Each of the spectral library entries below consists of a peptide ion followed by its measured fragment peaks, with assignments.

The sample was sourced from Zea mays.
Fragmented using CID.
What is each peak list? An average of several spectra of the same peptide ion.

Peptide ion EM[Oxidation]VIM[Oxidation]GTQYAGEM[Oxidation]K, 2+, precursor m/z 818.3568
259.066/36 (b2-H2O); 277.077/32 (b2); 294.145/21 (y2); 330.143/31; 358.134/38 (b3-H2O)
376.147/100 (b3); 471.216/18 (b4-H2O); 472.220/30 (y8++); 480.201/73 (y4); 489.229/39 (b4)
551.245/41 (y5); 618.252/42 (b5-H2O); 630.784/26 (y11++); 636.257/31 (b5); 658.310/15
675.302/33 (b6-H2O); 680.314/34 (y12++); 702.825/35; 714.306/41 (y6); 730.318/22
754.313/22; 776.322/26 (b7-H2O); 777.338/79; 786.346/66 (prec-CH4SO++); 787.333/22
800.828/23; 803.361/11; 809.334/33 (prec-H2O++); 809.840/54 (prec-NH3++); 810.343/61 (prec-NH3++ isotope)
810.390/21; 820.375/31; 842.364/23 (y7); 843.354/32; 922.380/24 (b8)
936.411/19; 943.404/32 (y8); 1000.426/77 (y9); 1002.427/40; 1067.440/16 (b9-H2O)
1083.459/29 (y10-CH4SO); 1147.462/48 (y10); 1260.536/30 (y11); 1262.532/19; 1295.611/25 (y12-CH4SO)
1359.592/30 (y12); 1360.620/19; 1361.599/10
Conf.: almost certain

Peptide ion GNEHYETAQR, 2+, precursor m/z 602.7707
221.099/2; 249.093/2 (int EH-H2O); 267.103/4 (int EH); 273.130/2; 284.082/2 (b3-NH3)
301.109/3 (b3); 301.119/3 (b5++); 303.172/2 (y2); 340.155/1; 374.208/7 (y3)
375.134/1; 392.113/2; 393.144/8; 403.130/1; 410.171/15 (a4)
412.155/2; 420.155/1 (b4-H2O); 421.142/3 (b4-NH3); 438.167/22 (b4); 452.710/32 (y7++)
475.254/18 (y4); 499.711/1; 508.226/9 (y8-H2O++); 517.230/13 (y8++); 522.221/2
531.211/1 (int HYET); 548.220/2; 556.206/1; 556.730/2; 557.225/6
563.741/2; 565.740/3 (y9-NH3++); 570.730/2; 573.233/9; 574.249/11 (y9++)
576.730/3; 579.736/10; 584.201/2 (b5-NH3); 585.243/10; 586.283/4 (y5-H2O)
587.275/2 (y5-NH3); 593.757/13 (prec-H2O++); 594.250/25 (prec-NH3++); 614.278/2; 702.275/2 (a6)
713.250/2; 723.330/2; 730.269/10 (b6); 749.348/3 (y6-H2O); 750.337/4 (y6-NH3)
767.357/100 (y6); 777.342/6; 813.304/2 (b7-H2O); 831.314/5 (b7); 884.342/3 (b8-H2O)
887.385/2 (y7-NH3); 902.353/4 (b8); 904.414/28 (y7); 914.398/2; 1015.446/1 (y8-H2O)
1030.410/4 (b9); 1033.457/7 (y8)
Conf.: almost certain

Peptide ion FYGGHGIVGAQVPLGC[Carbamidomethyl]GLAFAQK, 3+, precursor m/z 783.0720
488.747/13; 493.270/9 (y4); 530.266/12; 544.261/65 (b11++); 564.314/13
570.297/3; 579.797/10; 581.299/100 (y11++); 593.796/33 (b12++); 630.833/20 (y12++)
732.338/13 (b7); 734.410/14 (y7); 749.045/14; 757.043/14; 757.372/27
778.365/5; 785.341/5; 831.403/19 (b8); 888.426/10 (b9); 894.442/13 (y8)
951.461/32 (y9); 959.461/22 (b10); 975.961/7; 998.452/7; 1037.963/8
1064.544/10 (y10); 1074.540/5; 1087.519/54 (b11); 1106.585/6; 1158.593/4 (a12)
1161.595/77 (y11); 1186.591/47 (b12)
Conf.: almost certain